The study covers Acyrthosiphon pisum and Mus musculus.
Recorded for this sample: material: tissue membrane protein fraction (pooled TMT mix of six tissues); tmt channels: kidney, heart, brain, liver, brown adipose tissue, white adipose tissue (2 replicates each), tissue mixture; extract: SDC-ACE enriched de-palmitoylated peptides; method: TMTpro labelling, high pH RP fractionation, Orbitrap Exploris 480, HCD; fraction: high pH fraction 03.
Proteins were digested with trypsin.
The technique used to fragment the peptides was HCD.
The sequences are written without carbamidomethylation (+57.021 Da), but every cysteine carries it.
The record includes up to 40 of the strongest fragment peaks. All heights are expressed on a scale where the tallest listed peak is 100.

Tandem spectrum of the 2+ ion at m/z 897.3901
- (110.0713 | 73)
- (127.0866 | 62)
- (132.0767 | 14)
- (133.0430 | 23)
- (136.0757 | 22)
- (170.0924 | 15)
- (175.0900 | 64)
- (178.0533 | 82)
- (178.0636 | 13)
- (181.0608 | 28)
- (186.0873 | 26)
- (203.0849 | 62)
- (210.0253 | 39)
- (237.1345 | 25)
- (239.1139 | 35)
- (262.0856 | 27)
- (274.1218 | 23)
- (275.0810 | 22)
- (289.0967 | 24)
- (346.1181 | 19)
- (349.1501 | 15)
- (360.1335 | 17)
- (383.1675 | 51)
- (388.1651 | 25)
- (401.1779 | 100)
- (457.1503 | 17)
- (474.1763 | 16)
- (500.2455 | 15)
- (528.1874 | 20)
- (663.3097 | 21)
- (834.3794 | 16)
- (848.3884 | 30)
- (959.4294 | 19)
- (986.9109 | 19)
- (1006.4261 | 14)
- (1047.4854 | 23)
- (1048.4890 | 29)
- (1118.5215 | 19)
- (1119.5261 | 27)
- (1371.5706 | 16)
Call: AMANCQAAQGQYVHTGS (confidence 0.99)
Mods: only the fixed ones; Molecular formula: C72H112N24O26S2; Error: +2.0 ppm; Explained intensity: 66%; Bonds covered: 9 of 16; Protein's organism: Mus musculus; Peptide ends: one end was not made by the enzyme; Order not shown by the fragments: A1-M2, C5-Q6, A8-Q9, G10-Q11, H14-S17
Fragment matches:
110.0713  immonium H
133.0430  immonium C(cam)
136.0757  immonium Y
175.0900  a2
186.0873  int. AN
203.0849  b2
237.1345  int. VH
239.1139  int. HT
274.1218  b3
275.0810  int. NC
289.0967  int. CQ
346.1181  int. ANC
349.1501  int. GQY
360.1335  int. CQA
383.1675  y4-H2O
388.1651  b4
401.1779  y4
474.1763  int. ANCQ
500.2455  y5
663.3097  y6
848.3884  y8
959.4294  y9-NH3
1047.4854  y10
1048.4890  y10+i
1118.5215  y11